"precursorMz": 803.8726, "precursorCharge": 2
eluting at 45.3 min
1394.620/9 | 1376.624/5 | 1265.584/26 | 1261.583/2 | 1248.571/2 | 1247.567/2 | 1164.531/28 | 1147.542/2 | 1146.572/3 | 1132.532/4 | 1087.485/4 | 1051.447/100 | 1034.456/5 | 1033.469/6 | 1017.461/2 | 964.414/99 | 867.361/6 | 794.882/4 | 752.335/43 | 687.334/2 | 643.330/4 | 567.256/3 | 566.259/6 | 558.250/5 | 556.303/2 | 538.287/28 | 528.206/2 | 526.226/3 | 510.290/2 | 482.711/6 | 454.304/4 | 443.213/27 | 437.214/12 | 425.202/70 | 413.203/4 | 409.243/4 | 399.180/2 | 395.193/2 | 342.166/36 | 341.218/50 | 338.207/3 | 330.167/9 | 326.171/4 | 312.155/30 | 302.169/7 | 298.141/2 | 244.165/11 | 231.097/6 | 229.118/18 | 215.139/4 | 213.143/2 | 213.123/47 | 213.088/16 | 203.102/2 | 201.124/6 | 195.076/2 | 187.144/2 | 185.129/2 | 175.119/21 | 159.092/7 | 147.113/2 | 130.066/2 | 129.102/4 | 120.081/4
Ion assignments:
120.081	Imm-F
159.092	Imm-W
175.119	y(1)
185.129	a(2)
187.144	TL-CO internal
201.124	LS internal
203.102	ET-CO internal
213.088	PD internal
213.123	b(2)
215.139	TL internal
229.118	VE internal
231.097	ET internal
302.169	TLS internal
312.155	VET-H2O internal
330.167	VET internal
342.166	b(3)
413.203	LSPD internal
425.202	b(4)-H2O
437.214	y(3)
443.213	b(4)
482.711	y(7)²⁺
526.226	y(8)²⁺
528.206	PDWE internal
538.287	b(5)-H2O
566.259	y(4)
643.330	b(6)
752.335	y(5)
867.361	y(6)
964.414	y(7)
1051.447	y(8)
1164.531	y(9)
1247.567	y(10)-H2O
1248.571	y(10)-H2O M+1
1265.584	y(10)
1394.620	y(11)
Candidates:
1. (ac)-AVETLSPDWEFDR [99%]
Calculated mass: 1605.7311 Da; Mass error: -0.3 ppm; Explained intensity: 83%; From protein: WASH complex subunit 4 (WASHC4, Q2M389); Species: Homo sapiens; Observed mass: 1605.731 Da; Stretches of unproven order: A1-V2, F11-D12

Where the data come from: Sample species: Homo sapiens. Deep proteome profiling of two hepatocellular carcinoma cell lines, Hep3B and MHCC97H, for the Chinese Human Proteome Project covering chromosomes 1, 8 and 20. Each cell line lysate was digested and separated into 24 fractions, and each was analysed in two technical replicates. Sample details: run type: fraction series; strain: Hep3B; material: cells; health: hepatocellular carcinoma; method: Q Exactive, data-dependent LC-MS/MS; fraction: fraction 1. Spectra were acquired by HCD fragmentation.